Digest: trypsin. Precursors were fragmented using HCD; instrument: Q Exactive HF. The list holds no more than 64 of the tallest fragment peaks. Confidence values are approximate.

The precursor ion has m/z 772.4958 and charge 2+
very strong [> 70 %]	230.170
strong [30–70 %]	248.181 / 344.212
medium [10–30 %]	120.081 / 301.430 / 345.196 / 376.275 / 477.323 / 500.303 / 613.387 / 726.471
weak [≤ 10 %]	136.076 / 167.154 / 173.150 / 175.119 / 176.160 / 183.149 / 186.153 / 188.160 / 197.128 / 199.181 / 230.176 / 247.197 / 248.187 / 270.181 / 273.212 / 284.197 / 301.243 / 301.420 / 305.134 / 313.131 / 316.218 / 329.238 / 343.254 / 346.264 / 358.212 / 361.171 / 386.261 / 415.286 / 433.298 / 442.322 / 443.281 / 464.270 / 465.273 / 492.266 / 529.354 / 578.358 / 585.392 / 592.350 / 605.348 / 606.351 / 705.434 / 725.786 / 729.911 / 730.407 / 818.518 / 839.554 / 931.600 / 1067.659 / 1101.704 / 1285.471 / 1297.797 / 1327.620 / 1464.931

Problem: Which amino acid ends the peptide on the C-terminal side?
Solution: Lysine, symbol K.

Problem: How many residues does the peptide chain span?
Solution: 10 residues in total.

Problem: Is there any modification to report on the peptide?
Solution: Yes, as follows: a TMT 6/10/11-plex tag on the N-terminus and a TMT 6/10/11-plex tag on K10.

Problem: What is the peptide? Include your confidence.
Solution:
#1 [TMT6plex]-NVGLLLIDTK[TMT6plex] 99%

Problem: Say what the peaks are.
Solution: 230.170 [cleaved tag], 344.212 [b1], 477.323 [y2], 376.275 [y1], 500.303 [b3], 613.387 [b4], 726.471 [b5], 585.392 [a4], 592.350 [y3], 705.434 [y4], 839.554 [b6], 415.286 [a2], 818.518 [y5], 443.281 [b2], 316.218 [a1], 1101.704 [y8], 931.600 [y6], 284.197 [GLL internal], 1067.659 [b8], 270.181 [VGL internal]